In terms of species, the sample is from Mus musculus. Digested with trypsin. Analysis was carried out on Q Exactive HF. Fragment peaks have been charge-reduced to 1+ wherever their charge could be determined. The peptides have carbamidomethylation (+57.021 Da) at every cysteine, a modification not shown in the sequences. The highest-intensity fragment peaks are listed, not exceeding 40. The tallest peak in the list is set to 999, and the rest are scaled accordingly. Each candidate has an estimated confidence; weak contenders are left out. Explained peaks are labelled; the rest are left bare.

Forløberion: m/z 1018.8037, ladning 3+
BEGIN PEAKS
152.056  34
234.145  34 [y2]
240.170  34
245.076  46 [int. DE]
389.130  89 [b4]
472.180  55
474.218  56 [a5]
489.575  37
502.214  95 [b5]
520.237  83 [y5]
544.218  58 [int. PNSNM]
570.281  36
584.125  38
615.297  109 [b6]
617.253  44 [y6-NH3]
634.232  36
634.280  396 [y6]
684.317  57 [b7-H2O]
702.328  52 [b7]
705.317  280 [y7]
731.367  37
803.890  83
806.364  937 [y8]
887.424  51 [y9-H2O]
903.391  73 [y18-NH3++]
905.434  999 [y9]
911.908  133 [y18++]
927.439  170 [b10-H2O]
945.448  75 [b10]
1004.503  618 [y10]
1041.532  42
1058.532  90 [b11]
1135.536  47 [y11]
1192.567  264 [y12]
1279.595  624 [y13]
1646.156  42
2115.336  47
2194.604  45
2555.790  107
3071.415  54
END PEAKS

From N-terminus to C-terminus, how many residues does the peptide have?
Number of residues: 31.

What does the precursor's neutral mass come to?
The neutral mass is 3053.389 Da, from (m/z − 1.00728) × 3.

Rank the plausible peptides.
{"GSDELLSGSVLSSPNSNMSGMVVTANGNDSK": "almost certain"}